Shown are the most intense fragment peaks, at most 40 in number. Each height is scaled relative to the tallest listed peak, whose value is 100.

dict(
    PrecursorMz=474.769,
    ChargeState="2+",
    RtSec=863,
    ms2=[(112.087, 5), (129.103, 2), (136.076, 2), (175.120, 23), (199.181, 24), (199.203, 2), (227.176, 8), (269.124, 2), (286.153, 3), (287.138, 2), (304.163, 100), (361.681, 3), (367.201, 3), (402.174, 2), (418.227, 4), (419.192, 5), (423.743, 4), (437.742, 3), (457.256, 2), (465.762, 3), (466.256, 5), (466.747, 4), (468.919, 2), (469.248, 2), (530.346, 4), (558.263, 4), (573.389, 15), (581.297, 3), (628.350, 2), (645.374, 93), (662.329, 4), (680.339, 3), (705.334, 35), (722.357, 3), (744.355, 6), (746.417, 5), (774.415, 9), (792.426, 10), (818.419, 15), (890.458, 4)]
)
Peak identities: y_1 +R = 175.120, y_2 +E = 304.163, y_3 +D = 419.192, y_5 +FR = 722.357, y_5++ = 361.681, y_6++ +I = 418.227, b_2 +II = 227.176, b_4 +FR = 530.346, b_5 +D = 645.374, b_6 +E = 774.415, y_2-H2O = 286.153, y_2-NH3 = 287.138, y_4-NH3 = 558.263, y_5-NH3 = 705.334, y_6-NH3 = 818.419, b_5-NH3 = 628.350, a_2 = 199.181, precursor-H2O++ = 465.762, precursor-NH3++ = 466.256, immonium R-NH3 = 112.087
Peptide: IIFRDER (confidence 95%)
PTMs: none; Chemical formula: C42H69N13O12; Matched intensity: 81%; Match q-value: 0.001; Protein: DNA gyrase subunit B (gyrB, A0A1M6D121); Order not fixed by the main ion series: F3-R4

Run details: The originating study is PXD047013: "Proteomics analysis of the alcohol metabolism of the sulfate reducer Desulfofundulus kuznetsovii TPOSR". The sample comes from Desulfofundulus sp. TPOSR. Conditions of this sample: strain: TPOSR (DSM 110707); genome: GCF_011393055.1; material: cells; treatment: lactate (20 mM) as electron donor; time: mid-exponential phase. Proteolysis: trypsin. The mass spectrometer used was Orbitrap Exploris 480, with HCD as the fragmentation method.